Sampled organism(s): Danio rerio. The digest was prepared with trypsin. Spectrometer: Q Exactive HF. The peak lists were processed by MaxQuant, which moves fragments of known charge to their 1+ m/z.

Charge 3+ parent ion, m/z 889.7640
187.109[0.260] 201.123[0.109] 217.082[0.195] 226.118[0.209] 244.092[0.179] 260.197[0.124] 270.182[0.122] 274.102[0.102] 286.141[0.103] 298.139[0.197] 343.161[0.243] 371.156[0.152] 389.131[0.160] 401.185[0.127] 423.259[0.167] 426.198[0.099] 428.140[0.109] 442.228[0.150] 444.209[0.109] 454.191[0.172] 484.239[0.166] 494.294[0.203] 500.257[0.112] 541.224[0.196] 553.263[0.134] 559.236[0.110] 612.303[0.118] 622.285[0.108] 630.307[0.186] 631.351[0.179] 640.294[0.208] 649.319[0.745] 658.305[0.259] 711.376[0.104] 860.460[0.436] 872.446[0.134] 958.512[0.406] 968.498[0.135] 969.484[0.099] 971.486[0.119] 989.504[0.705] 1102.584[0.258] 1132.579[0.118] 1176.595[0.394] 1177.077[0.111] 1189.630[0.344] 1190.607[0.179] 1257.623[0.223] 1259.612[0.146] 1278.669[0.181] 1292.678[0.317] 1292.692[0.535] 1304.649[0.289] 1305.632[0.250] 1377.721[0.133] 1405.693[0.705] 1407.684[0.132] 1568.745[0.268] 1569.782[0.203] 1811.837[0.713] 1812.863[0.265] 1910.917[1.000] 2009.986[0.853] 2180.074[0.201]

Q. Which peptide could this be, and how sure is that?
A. VSEGN[Deamidated]GLVVDQYTDSLETQHAYIK [probable, 95%]

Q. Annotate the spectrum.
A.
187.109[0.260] [b2] 201.123[0.109] [int(SL)] 217.082[0.195] [int(SE)] 226.118[0.209] [n/a] 244.092[0.179] [int(DQ)] 260.197[0.124] [y2] 270.182[0.122] [int(GLV)] 274.102[0.102] [int(SEG)] 286.141[0.103] [int(N[Deamidated]GL)] 298.139[0.197] [b3-H2O] 343.161[0.243] [int(VDQ)] 371.156[0.152] [n/a] 389.131[0.160] [int(SEGN[Deamidated])] 401.185[0.127] [n/a] 423.259[0.167] [y3] 426.198[0.099] [n/a] 428.140[0.109] [n/a] 442.228[0.150] [int(VVDQ)] 444.209[0.109] [n/a] 454.191[0.172] [n/a] 484.239[0.166] [n/a] 494.294[0.203] [y4] 500.257[0.112] [n/a] 541.224[0.196] [n/a] 553.263[0.134] [n/a] 559.236[0.110] [n/a] 612.303[0.118] [n/a] 622.285[0.108] [n/a] 630.307[0.186] [a7] 631.351[0.179] [y5] 640.294[0.208] [b7-H2O] 649.319[0.745] [n/a] 658.305[0.259] [b7] 711.376[0.104] [n/a] 860.460[0.436] [y7] 872.446[0.134] [n/a] 958.512[0.406] [n/a] 968.498[0.135] [n/a] 969.484[0.099] [n/a] 971.486[0.119] [b10] 989.504[0.705] [y8] 1102.584[0.258] [y9] 1132.579[0.118] [n/a] 1176.595[0.394] [y21++] 1177.077[0.111] [n/a] 1189.630[0.344] [y10] 1190.607[0.179] [n/a] 1257.623[0.223] [n/a] 1259.612[0.146] [n/a] 1278.669[0.181] [n/a] 1292.678[0.317] [n/a] 1292.692[0.535] [n/a] 1304.649[0.289] [y11] 1305.632[0.250] [n/a] 1377.721[0.133] [n/a] 1405.693[0.705] [y12] 1407.684[0.132] [n/a] 1568.745[0.268] [y13] 1569.782[0.203] [n/a] 1811.837[0.713] [y15] 1812.863[0.265] [n/a] 1910.917[1.000] [y16] 2009.986[0.853] [y17] 2180.074[0.201] [y19]